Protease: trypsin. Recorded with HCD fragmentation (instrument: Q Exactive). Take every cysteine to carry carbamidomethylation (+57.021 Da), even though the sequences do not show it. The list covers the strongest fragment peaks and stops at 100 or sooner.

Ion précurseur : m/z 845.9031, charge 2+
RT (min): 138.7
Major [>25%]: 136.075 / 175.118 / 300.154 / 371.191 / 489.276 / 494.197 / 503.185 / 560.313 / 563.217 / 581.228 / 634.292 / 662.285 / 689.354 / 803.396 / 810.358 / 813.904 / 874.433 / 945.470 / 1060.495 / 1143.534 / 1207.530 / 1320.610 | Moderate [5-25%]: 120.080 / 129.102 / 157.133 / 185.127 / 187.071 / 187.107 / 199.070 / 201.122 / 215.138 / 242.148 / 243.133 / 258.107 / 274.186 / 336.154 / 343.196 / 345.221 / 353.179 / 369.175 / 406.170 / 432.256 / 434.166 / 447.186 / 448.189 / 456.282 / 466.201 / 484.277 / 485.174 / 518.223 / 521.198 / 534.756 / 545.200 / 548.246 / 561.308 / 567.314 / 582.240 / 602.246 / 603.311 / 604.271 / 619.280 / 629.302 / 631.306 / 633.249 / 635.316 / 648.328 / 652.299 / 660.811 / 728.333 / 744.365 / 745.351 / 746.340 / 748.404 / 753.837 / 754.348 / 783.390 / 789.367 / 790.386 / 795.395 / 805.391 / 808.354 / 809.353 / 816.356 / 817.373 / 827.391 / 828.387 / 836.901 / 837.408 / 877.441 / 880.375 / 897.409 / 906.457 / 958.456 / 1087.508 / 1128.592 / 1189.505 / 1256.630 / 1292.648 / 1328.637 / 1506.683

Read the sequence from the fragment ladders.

Precursor m/z 845.9031 at 2+ works out to 1689.792 Da neutral mass.

y-ion series, C-terminus onward, starting at 19.018 (water plus a proton):
y1 175.118: +156.100 = R
y2 274.186: +99.068 = V
y3 345.221: +71.035 = A
y4 432.256: +87.035 = S
y5 489.276: +57.020 = G
y6 560.313: +71.037 = A
y7 689.354: +129.041 = E
y8 803.396: +114.042 = N
y9 874.433: +71.037 = A
y10 945.470: +71.037 = A
y11 1060.495: +115.025 = D
y12 1207.530: +147.035 = M(+15.99)
y13 1320.610: +113.080 = L/I
y ion 1506.683: +186.073 = perhaps W, or A + D, or E + G (order unknown)
What remains between the final y ion and the whole peptide (MH+)? 184.12 = perhaps A + L/I (order unknown)

b ions in order from the N-terminus, measured from a proton (1.007):
b2 185.127: +184.120 = perhaps A + L/I (order unknown)
b3 242.148: +57.021 = G
b4 371.191: +129.043 = E
b5 484.277: +113.086 = L/I
b6 631.306: +147.029 = M(+15.99)
b7 746.340: +115.034 = D
b8 817.373: +71.033 = A

So far the sequence reads {184.120}GELM(ox)DAANEAGSAVR, with masses in place of the unread parts. Any L could be I.

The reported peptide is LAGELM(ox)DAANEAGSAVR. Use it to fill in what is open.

Gap 184.120 -> LA (184.121)
Its calculated mass is 1689.799 Da, and the precursor gives 1689.792.

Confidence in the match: 99%
Peaks accounted for:
y11 1060.495
y9 874.433
y12 1207.530
y8 803.396
b4 371.191
y10 945.470
y6 560.313
y1 175.118
y5 489.276
y13 1320.610
y12-CH4SO 1143.534
y7 689.354
GEL internal 300.154
parent-CH4SO^2 813.904
y13^2 660.811
parent-H2O^2 iso1 837.408
b2 185.127
AGE internal 258.107
b3 242.148
y13-NH3^2 652.299
a4 343.196
a5 456.282
b8 817.373
y3 345.221
parent-H2O^2 836.901
y16^2 789.367
a2 157.133
b7 746.340
y2 274.186
b5 484.277
b6-CH4SO 567.314
GE internal 187.071
b6 631.306
GELM(ox) internal 447.186
y4 432.256
EL-CO internal 215.138
EL internal 243.133
y15^2 753.837
a6 603.311
y12^2 604.271
y15 1506.683
b4-H2O 353.179
b7-H2O 728.333